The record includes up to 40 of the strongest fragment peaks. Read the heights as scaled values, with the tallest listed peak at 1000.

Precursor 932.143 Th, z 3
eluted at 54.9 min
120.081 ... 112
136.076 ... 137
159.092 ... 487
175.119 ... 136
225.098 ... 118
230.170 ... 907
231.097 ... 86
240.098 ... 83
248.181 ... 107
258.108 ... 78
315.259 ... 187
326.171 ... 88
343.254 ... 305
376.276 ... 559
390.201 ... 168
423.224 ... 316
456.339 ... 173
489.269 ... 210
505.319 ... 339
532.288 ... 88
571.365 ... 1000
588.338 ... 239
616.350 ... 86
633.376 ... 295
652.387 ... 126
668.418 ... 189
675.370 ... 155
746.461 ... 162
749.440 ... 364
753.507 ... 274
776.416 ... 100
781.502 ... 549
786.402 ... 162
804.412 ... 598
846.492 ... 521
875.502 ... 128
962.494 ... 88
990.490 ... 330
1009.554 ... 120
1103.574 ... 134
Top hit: (tmt)-C(cam)VVSEWITEQGSWQEIQEK(tmt)
Confidence: very high, 99%
Close rivals: none in contention
Chemical formula: C118[13C]8H194N28[15N]2O39S
Bonds covered: 12 of 18
Protein: Prostaglandin F2 receptor negative regulator (Ptgfrn, Q62786)
Residues: 247-265
Neutral mass: 2793.407 Da
Labelled peaks:
m/z 376.276: y1
m/z 505.319: y2
m/z 633.376: y3
m/z 746.461: y4
m/z 875.502: y5
m/z 390.201: b1
m/z 489.269: b2
m/z 588.338: b3
m/z 675.370: b4
m/z 804.412: b5
m/z 990.490: b6
m/z 1103.574: b7
m/z 616.350: y3-NH3
m/z 786.402: b5-H2O
m/z 776.416: a5
m/z 962.494: a6
m/z 159.092: imm W
m/z 230.170: cleaved tag
Probably mixed in: (tmt)-IIDPLPPIDHSEIDYPPFEK(tmt), 3+, precursor 931.84. Ions: b2 456.339, b3 571.365, y3 652.387, b4 668.418, y4 749.440, b5 781.502, y5 846.492, y6 1009.554

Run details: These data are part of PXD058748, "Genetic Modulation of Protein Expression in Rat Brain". This one is from Rattus norvegicus. Sample conditions: material: whole brain. Digestion was done with trypsin. Instrument used: Orbitrap Fusion. Fragmentation used: HCD.